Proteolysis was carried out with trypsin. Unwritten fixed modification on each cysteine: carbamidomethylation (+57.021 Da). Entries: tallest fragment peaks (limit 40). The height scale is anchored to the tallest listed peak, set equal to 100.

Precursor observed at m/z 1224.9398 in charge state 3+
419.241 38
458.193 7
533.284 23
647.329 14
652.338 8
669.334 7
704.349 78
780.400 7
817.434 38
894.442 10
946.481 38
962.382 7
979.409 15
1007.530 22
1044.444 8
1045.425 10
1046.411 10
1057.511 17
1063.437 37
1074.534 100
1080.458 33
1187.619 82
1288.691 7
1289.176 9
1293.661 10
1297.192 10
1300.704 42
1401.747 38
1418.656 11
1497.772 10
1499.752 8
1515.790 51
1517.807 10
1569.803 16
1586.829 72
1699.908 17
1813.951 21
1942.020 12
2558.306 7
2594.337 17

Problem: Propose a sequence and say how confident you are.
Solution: TSTADFNNQTPQINQAQNLANTLIQELGNNPFR - 0.99

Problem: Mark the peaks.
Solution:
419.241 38 y(3)
458.193 7 b(5)-H2O
533.284 23 y(4)
647.329 14 y(5)
652.338 8 PQINQA internal
669.334 7 unassigned
704.349 78 y(6)
780.400 7 unassigned
817.434 38 y(7)
894.442 10 unassigned
946.481 38 y(8)
962.382 7 b(9)-NH3
979.409 15 b(9)
1007.530 22 unassigned
1044.444 8 unassigned
1045.425 10 unassigned
1046.411 10 unassigned
1057.511 17 y(9)-NH3
1063.437 37 b(10)-NH3
1074.534 100 y(9)
1080.458 33 b(10)
1187.619 82 y(10)
1288.691 7 unassigned
1289.176 9 unassigned
1293.661 10 unassigned
1297.192 10 y(23) 2+
1300.704 42 y(11)
1401.747 38 y(12)
1418.656 11 b(13)
1497.772 10 y(13)-H2O
1499.752 8 unassigned
1515.790 51 y(13)
1517.807 10 unassigned
1569.803 16 y(14)-NH3
1586.829 72 y(14)
1699.908 17 y(15)
1813.951 21 y(16)
1942.020 12 y(17)
2558.306 7 unassigned
2594.337 17 unassigned